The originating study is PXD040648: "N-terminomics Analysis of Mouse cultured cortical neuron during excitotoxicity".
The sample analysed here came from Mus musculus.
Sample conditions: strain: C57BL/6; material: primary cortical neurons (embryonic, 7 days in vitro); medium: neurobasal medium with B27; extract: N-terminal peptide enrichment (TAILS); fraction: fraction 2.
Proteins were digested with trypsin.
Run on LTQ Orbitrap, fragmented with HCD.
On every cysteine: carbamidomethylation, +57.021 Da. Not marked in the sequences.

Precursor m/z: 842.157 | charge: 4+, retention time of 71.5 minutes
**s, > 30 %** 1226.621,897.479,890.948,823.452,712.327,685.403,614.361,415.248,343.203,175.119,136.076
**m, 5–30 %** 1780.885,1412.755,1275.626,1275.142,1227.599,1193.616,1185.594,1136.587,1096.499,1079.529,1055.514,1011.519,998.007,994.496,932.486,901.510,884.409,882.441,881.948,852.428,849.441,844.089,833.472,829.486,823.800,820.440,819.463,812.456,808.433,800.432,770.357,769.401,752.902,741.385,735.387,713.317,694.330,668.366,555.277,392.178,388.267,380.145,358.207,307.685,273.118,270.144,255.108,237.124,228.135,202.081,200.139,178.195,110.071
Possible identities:
1. ASNLENSTYDLYTIPK(me2)DADSQNPDAPEGK(me2)R (confidence 35%)
Observed mass: 3364.599 Da
Peak assignments:
immonium Y	136.076
y1	175.119
int NL-CO	200.139
int SN	202.081
int NL	228.135
b3-H2O	255.108
b3	273.118
y5(2+)	307.685
y6(2+)	343.203
int TYD	380.145
y3	388.267
int PK(me2)DAD	555.277
y5	614.361
y6-NH3	668.366
y6	685.403
y7	800.432
y16-H2O(2+)	881.948
y16-NH3(2+)	882.441
y16(2+)	890.948
y8	897.479
y9-NH3	994.496
y18(2+)	998.007
y9	1011.519
y19(2+)	1079.529
y21(2+)	1193.616
y11	1226.621
y22(2+)	1275.142
y16	1780.885